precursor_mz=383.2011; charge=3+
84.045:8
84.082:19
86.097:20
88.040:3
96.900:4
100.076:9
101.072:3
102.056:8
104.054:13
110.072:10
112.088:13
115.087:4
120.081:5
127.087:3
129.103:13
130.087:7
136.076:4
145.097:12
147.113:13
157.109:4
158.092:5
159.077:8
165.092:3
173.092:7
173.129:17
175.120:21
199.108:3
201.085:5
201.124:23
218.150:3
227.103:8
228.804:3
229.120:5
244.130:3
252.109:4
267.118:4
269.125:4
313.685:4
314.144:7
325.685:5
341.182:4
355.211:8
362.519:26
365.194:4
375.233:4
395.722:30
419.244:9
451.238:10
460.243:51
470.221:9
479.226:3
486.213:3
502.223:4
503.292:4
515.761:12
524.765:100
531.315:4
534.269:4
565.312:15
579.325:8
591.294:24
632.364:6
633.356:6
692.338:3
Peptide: VEEMRQSLR
Confidence: very high
Modified residues: none; Elemental formula: C46H82N16O16S; Calculated mass: 1146.5815 Da; Precursor error: -0.1 ppm; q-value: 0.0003; Observed mass: 1146.581 Da; Residues whose order the peaks leave open: M4-R5, S7-L8
Peak assignments:
175.120 y1
375.233 y3
503.292 y4
395.722 y6^2+
460.243 y7^2+
524.765 y8^2+
229.120 b2
157.109 y1-18
158.092 y1-17
451.238 y7-18^2+
515.761 y8-18^2+
201.124 a2
84.045 imm E-18
86.097 imm L/I
101.072 imm Q
102.056 imm E
104.054 imm M
112.088 imm R-17

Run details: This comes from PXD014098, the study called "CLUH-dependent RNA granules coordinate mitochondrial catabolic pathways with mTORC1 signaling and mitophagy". The biological material was derived from Mus musculus. Recorded for this sample: material: primary hepatocytes; genotype: liver-specific Cluh knockout. The protease here was trypsin. Instrument and fragmentation method: Q Exactive, HCD.